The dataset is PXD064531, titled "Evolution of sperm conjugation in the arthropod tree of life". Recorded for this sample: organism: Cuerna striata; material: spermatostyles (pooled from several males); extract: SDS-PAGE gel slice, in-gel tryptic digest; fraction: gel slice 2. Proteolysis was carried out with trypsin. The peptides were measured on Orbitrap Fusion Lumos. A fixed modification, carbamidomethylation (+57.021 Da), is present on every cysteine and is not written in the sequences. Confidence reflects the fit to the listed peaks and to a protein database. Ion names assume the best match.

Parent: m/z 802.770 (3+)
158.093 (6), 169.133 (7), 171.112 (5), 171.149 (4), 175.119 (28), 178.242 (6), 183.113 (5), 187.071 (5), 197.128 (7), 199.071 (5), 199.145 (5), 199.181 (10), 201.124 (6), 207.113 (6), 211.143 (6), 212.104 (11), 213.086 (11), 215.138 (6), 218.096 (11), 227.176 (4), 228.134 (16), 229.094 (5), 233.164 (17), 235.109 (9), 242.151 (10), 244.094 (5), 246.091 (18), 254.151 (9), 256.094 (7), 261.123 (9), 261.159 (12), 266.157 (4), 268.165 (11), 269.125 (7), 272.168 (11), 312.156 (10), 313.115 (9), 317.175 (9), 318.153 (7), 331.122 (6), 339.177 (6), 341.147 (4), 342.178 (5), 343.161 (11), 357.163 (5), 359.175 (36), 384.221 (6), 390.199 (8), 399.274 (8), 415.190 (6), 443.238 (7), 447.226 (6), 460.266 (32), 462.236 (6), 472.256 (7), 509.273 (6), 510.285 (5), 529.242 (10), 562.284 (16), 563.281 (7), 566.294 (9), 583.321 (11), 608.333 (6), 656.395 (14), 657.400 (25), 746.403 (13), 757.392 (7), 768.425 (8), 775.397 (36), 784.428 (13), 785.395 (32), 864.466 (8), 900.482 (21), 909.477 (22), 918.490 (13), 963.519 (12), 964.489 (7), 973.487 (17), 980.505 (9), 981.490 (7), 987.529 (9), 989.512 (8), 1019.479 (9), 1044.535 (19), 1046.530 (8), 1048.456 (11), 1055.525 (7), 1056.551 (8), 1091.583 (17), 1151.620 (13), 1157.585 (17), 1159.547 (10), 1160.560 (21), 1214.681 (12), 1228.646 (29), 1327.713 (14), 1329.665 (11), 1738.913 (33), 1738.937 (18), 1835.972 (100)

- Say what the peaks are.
  175.119 is y1, 864.466 is y7, 963.519 is y8, 1091.583 is y9, 1228.646 is y10, 1327.713 is y11, 1738.913 is y16, 1835.972 is y17, 918.490 is y17^2+, 246.091 is b2, 359.175 is b3, 472.256 is b4, 909.477 is b9, 158.093 is y1-17, 218.096 is a2, 342.178 is internal QVN, 509.273 is internal PPGSGI

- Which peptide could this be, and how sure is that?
  NMLIVPPGSGIVHQVNLEYLGR
Conf.: 0.99
Also possible: none found
Likely also present: LQNNLIATEGAQGLAYALTANEK/3 at m/z 801.76, with 242.151 is b2, 390.199 is y3, 562.284 is y5, 583.321 is b5, 746.403 is y7, 980.505 is y9